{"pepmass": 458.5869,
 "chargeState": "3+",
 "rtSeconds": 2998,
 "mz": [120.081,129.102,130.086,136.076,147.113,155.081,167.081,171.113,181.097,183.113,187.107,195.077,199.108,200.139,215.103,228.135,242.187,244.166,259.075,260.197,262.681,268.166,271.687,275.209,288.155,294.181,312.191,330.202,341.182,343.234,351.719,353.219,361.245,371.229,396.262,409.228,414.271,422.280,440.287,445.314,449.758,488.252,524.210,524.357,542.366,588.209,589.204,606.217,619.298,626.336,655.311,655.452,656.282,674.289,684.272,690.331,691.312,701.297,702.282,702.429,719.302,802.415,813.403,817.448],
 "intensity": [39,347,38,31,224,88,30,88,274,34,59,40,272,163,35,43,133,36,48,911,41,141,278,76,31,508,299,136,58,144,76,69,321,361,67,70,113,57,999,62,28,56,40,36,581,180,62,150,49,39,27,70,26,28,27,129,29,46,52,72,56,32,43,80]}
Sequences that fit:
- EM(ox)ASNGLIPGIKK | 99%
Mods: oxidation on M2 | Chemical formula: C59H104N16O19S | Monoisotopic mass: 1372.7384 Da | Mass error: +0.3 ppm | Observed mass: 1372.739 Da | Order taken from the database: E1-G6, G10-I11
Annotation: {"129.102": "y1-H2O", "130.086": "y1-NH3", "147.113": "y1", "259.075": "b2-H2O", "268.166": "internal IPG", "271.687": "y5++", "275.209": "y2", "396.262": "internal PGIK", "445.314": "y4", "542.366": "y5", "588.209": "b6-H2O", "606.217": "b6", "655.452": "y6", "691.312": "a7", "701.297": "b7-H2O", "702.282": "b7-NH3", "719.302": "b7"}

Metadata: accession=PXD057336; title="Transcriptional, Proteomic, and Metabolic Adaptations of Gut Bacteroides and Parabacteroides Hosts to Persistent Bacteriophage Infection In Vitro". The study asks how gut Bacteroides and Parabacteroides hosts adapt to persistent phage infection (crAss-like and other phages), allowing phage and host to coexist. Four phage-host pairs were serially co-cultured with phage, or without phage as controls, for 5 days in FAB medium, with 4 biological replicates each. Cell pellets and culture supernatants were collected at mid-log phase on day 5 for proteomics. The proteins underwent trypsin digestion. The fragmentation method was HCD, and the measurements were made on Orbitrap Exploris 480.